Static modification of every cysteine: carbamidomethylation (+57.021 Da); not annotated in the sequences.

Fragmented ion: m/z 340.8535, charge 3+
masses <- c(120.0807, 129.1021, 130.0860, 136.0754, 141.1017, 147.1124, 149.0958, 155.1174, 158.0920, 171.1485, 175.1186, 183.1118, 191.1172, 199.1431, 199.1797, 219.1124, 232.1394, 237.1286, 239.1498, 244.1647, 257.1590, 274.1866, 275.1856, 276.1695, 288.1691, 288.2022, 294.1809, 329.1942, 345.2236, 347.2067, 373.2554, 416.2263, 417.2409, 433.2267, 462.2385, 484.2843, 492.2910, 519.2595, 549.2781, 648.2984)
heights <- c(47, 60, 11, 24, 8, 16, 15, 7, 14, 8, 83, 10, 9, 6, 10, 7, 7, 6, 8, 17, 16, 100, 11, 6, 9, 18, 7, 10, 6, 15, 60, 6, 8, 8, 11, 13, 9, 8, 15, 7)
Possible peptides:
1. KFADGEVVR (confident, 99%)
PTMs: none; Molecular formula: C45H73N13O14; Monoisotopic mass: 1019.5400 Da; Share of listed intensity explained: 59%; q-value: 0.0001; Organism: Homo sapiens; Precursor neutral mass: 1019.539 Da; Residues the ladder does not order: K1-F2
Explained peaks: 120.0807: imm F | 158.0920: y1-NH3 | 171.1485: int(VV-CO) | 175.1186: y1 | 191.1172: int(FA-CO) | 199.1431: int(VV) | 219.1124: int(FA) | 257.1590: y2-NH3 | 274.1866: y2 | 276.1695: b2 | 329.1942: b3-H2O | 347.2067: b3 | 373.2554: y3 | 462.2385: b4 | 484.2843: y4-H2O | 519.2595: b5 | 648.2984: b6

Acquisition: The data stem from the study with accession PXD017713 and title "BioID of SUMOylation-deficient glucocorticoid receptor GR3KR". organism=Homo sapiens. Experimental condition: strain: Flp-In 293 T-REx; material: cells; genotype: BirA*-GR3KR SUMOylation-deficient glucocorticoid receptor (K277,293,703R), tetracycline-inducible; treatment: dexamethasone; time: 6 h; extract: Strep-Tactin biotin pull-down. Cleavage enzyme: trypsin. Run on LTQ Orbitrap Elite, fragmented with HCD.